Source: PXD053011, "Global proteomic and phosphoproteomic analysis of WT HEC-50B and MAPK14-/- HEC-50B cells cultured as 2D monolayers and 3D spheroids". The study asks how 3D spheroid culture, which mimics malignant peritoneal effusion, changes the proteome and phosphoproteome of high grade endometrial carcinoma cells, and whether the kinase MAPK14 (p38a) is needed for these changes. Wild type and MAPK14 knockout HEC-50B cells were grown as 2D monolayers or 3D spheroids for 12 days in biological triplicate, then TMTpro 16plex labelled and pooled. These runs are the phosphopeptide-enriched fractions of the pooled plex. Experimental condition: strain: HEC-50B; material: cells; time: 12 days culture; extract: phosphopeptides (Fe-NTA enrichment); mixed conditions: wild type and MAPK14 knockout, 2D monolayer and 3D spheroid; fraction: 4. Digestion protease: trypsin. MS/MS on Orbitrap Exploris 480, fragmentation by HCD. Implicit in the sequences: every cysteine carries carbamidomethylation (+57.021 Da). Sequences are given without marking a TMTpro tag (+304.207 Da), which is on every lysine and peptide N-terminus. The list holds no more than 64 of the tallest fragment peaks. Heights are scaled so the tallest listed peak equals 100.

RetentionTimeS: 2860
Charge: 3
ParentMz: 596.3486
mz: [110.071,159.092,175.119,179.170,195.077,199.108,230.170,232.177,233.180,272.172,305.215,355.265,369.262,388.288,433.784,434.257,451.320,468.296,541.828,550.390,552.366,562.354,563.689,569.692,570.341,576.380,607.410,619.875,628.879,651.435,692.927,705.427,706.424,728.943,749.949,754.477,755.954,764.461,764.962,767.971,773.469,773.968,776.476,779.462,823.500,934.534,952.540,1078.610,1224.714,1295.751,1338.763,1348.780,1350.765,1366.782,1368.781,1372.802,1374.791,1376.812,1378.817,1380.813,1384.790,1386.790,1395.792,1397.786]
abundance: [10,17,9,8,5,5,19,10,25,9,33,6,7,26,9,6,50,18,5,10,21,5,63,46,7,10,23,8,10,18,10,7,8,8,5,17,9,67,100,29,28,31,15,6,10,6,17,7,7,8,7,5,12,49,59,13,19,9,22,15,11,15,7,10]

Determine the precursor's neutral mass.
It comes to 1786.024 Da, via (m/z − 1.00728) × 3.

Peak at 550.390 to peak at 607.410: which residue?
Peak-to-peak difference 57.020; matches glycine (G), residue mass 57.021.

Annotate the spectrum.
451.320 is y1; 550.390 is y2; 607.410 is y3; 754.477 is y4; 369.262 is b1^2; 433.784 is b2^2; 823.500 is y5-98; 952.540 is y6-98; 468.296 is b3-98^2; 541.828 is b4-98^2; 570.341 is b5-98^2; 619.875 is b6-98^2; 563.689 is parent-98^3; 305.215 is intact tag

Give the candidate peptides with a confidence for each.
KES(ph)FGVK
ID confidence: 99%

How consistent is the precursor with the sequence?
Calculation gives m/z 596.3477, hence an error of +1.6 ppm.

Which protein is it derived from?
Rho GTPase-activating protein 17 (ARHGAP17, Q68EM7), residues 495 to 501.